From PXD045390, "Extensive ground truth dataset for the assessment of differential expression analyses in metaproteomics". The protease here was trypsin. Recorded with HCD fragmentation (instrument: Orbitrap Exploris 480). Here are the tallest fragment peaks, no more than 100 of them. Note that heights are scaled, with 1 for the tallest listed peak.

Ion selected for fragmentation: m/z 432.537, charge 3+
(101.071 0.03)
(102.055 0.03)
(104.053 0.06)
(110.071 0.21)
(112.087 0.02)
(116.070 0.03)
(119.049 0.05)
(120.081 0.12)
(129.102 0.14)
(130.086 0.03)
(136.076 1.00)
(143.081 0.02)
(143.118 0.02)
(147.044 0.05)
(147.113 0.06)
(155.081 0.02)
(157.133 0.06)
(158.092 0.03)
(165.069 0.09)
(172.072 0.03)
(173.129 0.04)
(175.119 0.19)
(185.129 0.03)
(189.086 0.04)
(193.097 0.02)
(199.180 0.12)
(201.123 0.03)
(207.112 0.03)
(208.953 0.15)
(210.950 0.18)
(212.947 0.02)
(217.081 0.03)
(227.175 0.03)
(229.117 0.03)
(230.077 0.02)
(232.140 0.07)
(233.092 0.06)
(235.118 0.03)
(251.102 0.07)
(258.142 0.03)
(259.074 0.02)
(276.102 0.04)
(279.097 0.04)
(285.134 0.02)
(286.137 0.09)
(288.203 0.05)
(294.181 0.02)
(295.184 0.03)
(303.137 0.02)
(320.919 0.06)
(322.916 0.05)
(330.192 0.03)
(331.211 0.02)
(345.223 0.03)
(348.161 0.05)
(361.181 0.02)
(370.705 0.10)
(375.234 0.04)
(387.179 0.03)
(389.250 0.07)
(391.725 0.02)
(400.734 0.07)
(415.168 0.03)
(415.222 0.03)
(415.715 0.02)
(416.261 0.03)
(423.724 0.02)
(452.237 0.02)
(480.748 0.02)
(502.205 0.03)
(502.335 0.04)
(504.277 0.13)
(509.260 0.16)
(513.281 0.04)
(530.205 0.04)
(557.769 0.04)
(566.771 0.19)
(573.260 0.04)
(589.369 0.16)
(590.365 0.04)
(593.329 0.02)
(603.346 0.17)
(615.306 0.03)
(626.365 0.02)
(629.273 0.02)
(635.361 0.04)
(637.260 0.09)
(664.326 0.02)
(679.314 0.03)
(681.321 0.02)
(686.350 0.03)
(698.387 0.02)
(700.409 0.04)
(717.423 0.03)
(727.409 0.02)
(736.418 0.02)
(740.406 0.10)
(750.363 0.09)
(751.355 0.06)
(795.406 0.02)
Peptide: YDGGYHVETVR, very strong
PTMs: none
Elemental formula: C57H82N16O19
Theoretical neutral mass: 1294.5942 Da
Share of listed intensity explained: 43%
Protein: Transmembrane protein (pRL110032, Q1M705)
Protein positions: 85-95
Organism: Rhizobium johnstonii
Annotation:
- imm E, 102.055
- imm H, 110.071
- imm R-17, 112.087
- imm Y, 136.076
- y(1)-17, 158.092
- internal-TV-28, 173.129
- y(1), 175.119
- internal-TV, 201.123
- internal-VE, 229.117
- internal-DGG, 230.077
- a(2), 251.102
- b(2), 279.097
- y(6)^2, 370.705
- y(3), 375.234
- y(7)^2, 452.237
- y(8)^2, 480.748
- y(4), 504.277
- y(9)^2, 509.260
- y(10)-18^2, 557.769
- y(10)^2, 566.771
- y(5), 603.346
- y(6), 740.406